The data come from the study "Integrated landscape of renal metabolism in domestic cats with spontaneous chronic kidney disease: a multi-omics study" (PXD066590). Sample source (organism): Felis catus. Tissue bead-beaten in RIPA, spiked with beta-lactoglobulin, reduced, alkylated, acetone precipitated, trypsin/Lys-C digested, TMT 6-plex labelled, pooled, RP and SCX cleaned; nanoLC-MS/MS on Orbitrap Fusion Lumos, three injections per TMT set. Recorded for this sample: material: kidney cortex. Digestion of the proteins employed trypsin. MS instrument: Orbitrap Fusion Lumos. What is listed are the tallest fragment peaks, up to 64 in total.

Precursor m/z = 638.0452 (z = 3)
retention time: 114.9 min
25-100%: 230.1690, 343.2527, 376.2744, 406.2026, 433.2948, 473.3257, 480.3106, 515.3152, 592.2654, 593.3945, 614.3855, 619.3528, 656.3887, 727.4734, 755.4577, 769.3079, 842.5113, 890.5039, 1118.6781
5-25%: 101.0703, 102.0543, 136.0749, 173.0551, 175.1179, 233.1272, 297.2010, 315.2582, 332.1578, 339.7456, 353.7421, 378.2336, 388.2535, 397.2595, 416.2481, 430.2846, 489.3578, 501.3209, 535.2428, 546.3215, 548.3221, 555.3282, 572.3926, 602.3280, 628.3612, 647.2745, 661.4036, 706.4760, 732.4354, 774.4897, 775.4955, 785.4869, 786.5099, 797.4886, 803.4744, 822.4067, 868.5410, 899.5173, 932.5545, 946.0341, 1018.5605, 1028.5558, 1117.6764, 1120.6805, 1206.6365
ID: [TMT6plex]-IHLISTQSAIPYALR
Confidence: 0.99
Modified residues: a TMT 6/10/11-plex tag on the N-terminus
Elemental formula: C85[13C]4H147N22[15N]O23
Monoisotopic mass: 1911.1145 Da
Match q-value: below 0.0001
Source protein: Fibrinogen C-terminal domain-containing protein (FGG, A0ABI7YZQ5)
Position in protein: 270-284
Organism: Felis catus
Observed mass: 1911.114 Da
Order not fixed by the main ion series: P11-L14
Labelled peaks:
| m/z | ion |
|---|---|
| 101.07 | Q immonium |
| 136.07 | Y immonium |
| 175.12 | y1 |
| 230.17 | intact tag |
| 297.20 | b3 2+ |
| 315.26 | a1 |
| 332.16 | PYA internal |
| 343.25 | b1 |
| 353.74 | b4 2+ |
| 388.25 | b5-H2O 2+ |
| 397.26 | b5 2+ |
| 480.31 | b2 |
| 546.32 | b8-H2O 2+ |
| 555.33 | b8 2+ |
| 593.39 | b3 |
| 602.33 | y5-NH3 |
| 619.35 | y5 |
| 706.48 | b4 |
| 732.44 | y6 |
| 775.50 | b5-H2O |
| 803.47 | y7 |
| 890.50 | y8 |
| 1018.56 | y9 |
| 1206.64 | y11 |